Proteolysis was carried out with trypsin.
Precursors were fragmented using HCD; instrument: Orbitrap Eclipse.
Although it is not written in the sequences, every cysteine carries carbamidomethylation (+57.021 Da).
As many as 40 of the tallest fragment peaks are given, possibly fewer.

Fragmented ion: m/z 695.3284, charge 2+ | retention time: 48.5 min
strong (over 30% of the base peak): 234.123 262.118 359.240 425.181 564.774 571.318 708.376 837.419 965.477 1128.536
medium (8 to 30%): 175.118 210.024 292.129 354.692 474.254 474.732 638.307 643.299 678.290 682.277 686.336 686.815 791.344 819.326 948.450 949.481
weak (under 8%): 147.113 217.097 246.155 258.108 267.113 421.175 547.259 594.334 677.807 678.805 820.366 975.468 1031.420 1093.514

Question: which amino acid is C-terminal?
Arginine [R].

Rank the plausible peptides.
NFYQEHPDLAR
Est. probability: 99%
Next best: none found

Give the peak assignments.
175.12 → y1
234.12 → a2
246.16 → y2
258.11 → int. QE
262.12 → b2
292.13 → int. YQ
354.69 → y6^2
359.24 → y3
425.18 → b3
474.73 → y8-NH3^2
564.77 → y9^2
571.32 → y5
638.31 → y10^2
682.28 → b5
686.82 → prec-NH3^2
708.38 → y6
837.42 → y7
948.45 → y8-NH3
965.48 → y8
1031.42 → b8
1128.54 → y9

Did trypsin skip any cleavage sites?
The peptide contains none.